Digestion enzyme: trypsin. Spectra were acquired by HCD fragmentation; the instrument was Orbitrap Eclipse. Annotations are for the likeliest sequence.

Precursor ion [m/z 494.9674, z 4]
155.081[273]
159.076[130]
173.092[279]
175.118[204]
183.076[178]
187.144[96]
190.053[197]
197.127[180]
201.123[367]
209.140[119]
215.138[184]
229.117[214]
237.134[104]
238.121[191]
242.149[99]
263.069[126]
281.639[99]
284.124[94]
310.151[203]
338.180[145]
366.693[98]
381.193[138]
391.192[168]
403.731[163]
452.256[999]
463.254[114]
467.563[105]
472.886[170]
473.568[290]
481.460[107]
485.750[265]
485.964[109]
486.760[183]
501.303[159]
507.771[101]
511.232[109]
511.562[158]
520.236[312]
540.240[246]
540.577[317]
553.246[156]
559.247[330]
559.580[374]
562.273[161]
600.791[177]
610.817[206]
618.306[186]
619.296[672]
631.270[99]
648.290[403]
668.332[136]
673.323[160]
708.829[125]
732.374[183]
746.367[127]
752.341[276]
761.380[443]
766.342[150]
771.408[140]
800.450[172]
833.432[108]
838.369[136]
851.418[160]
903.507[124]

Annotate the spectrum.
175.118: y1+
338.180: y2+
238.121: y3++
562.273: y4+
281.639: y4++
619.296: y5+
310.151: y5++
732.374: y6+
366.693: y6++
833.432: y7+
600.791: y10++
708.829: y12++
472.886: y12+++
766.342: y13++
511.232: y13+++
540.240: y14+++
838.369: y15++
559.247: y15+++
183.076: b2-H2O+
284.124: b3-H2O+
173.092: a2+
511.562: y13+++ M+1
540.577: y14+++ M+1
559.580: y15+++ M+1

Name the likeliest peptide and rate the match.
EATGSDSEHETTLGSHYR
Conf.: near certain, 99%

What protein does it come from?
FERM domain-containing protein 8 (LOC100768591, A0A9J7JLL3), residues 239 to 256; number of other genes with the same peptide: 1.

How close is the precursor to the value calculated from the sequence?
The m/z should be 494.9700 in theory, so the error is -5.2 ppm.

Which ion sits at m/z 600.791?
Identity of m/z 600.791: y10++ - the last 10 residues (HETTLGSHYR), charge 2+.

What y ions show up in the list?
y1, y2, y3, y4, y5, y6, y7, y10, y12, y13, y14 and y15.